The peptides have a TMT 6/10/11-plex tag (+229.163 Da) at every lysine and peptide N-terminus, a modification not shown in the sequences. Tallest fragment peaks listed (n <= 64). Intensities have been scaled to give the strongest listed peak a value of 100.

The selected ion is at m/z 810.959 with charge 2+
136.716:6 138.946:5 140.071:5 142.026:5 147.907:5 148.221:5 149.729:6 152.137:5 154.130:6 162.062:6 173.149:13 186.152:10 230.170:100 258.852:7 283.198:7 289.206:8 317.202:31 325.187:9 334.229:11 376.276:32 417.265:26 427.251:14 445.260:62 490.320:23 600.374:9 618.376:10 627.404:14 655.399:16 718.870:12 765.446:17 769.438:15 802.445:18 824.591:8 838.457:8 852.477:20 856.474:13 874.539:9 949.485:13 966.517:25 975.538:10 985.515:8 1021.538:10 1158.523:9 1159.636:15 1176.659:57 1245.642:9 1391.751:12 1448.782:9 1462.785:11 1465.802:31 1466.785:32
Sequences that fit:
1) SQPLNSFQNK: 0.99
Chemical formula: C66[13C]8H119N17[15N]2O21
Species: Canis lupus
Precursor neutral mass: 1619.903 Da
Fragment ions: y(1) = 376.276 | y(2) = 490.320 | y(3) = 618.376 | y(4) = 765.446 | y(5) = 852.477 | y(6) = 966.517 | y(8) = 1176.659 | b(1) = 317.202 | b(2) = 445.260 | b(4) = 655.399 | b(5) = 769.438 | b(6) = 856.474 | b(9) = 1245.642 | y(6)-NH3 = 949.485 | y(8)-NH3 = 1159.636 | b(2)-H2O = 427.251 | b(6)-H2O = 838.457 | a(1) = 289.206 | a(2) = 417.265 | a(4) = 627.404 | precursor-NH3(2+) = 802.445 | int PLN = 325.187 | intact tag = 230.170

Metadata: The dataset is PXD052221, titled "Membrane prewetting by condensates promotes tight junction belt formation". The sample originates from Canis lupus familiaris. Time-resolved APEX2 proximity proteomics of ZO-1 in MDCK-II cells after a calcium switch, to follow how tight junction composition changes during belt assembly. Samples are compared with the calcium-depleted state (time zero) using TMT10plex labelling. The sample: strain: MDCK-II. Digestion: trypsin. Instrument = Orbitrap Fusion Lumos.